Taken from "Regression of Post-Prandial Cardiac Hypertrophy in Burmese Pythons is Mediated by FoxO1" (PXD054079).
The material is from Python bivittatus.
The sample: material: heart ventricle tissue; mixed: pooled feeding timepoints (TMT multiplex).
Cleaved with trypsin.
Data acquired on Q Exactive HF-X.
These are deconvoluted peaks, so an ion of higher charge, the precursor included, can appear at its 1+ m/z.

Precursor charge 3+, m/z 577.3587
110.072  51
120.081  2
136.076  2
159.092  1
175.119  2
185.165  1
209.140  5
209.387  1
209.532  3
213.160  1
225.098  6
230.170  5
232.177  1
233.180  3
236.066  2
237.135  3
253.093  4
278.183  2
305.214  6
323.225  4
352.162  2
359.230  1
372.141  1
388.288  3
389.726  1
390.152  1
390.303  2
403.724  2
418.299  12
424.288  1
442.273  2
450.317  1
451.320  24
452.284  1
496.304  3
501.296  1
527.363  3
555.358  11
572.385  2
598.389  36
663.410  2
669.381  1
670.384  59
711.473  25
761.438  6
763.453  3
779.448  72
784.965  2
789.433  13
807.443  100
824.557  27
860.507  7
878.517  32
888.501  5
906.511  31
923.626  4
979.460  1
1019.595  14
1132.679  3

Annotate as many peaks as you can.
imm(H): 110.07
imm(F): 120.08
internal-VL-CO: 185.17
internal-HV-CO: 209.14
internal-VL: 213.16
internal-HD-CO: 225.10
internal-HV: 237.14
internal-HD: 253.09
b2^2: 278.18
cleaved tag: 305.21
internal-DHV: 352.16
internal-HDH: 390.15
a1: 390.30
b1: 418.30
y1: 451.32
b6-H2O^2: 501.30
a2: 527.36
b2: 555.36
y2: 598.39
b3: 670.38
y3: 711.47
a4: 779.45
b4-H2O: 789.43
b4: 807.44
y4: 824.56
a5: 878.52
b5-H2O: 888.50
b5: 906.51
y5: 923.63
b6: 1019.60
b7: 1132.68

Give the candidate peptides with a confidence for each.
(+304.21)-LHDHVLLFK(+304.21), very high

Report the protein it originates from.
Hemopexin (HPX, A0A9F5J9N0), residues 46 to 54.

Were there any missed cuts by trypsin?
No.